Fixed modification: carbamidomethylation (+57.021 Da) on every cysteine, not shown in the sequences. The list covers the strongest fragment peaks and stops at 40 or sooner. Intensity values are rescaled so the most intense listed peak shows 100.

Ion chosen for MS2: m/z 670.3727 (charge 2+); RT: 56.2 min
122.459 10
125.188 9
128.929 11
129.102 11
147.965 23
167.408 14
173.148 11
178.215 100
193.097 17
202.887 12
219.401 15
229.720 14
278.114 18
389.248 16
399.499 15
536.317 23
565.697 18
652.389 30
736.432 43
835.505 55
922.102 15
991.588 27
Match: GYGAGVVTVFK(+114.04)K [good]
Mods: a diglycine remnant of ubiquitin on K11; Mass error: +0.9 ppm; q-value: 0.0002; Source protein: ADP-ribosylhydrolase ARH3 (ADPRS, Q9NX46); Location: 115-126; Protein's organism: Homo sapiens; Neutral mass: 1338.731 Da; Stretches of unproven order: G1-G3, G5-V6, T8-V9, K11-K12
Peak assignments: 835.505 [y6], 736.432 [y5], 991.588 [y8], 536.317 [y3], 278.114 [b3], 193.097 [a2], 389.248 [y2], 129.102 [y1-H2O]

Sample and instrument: Organism of origin: Homo sapiens. Recorded for this sample: strain: HEK293T; material: cells; genotype: mysterin RING finger mutant (H4014N) overexpression; extract: K-ε-GG ubiquitin remnant peptide enrichment. The proteins had been digested by trypsin. Precursors were fragmented using HCD; instrument: Orbitrap Fusion Lumos.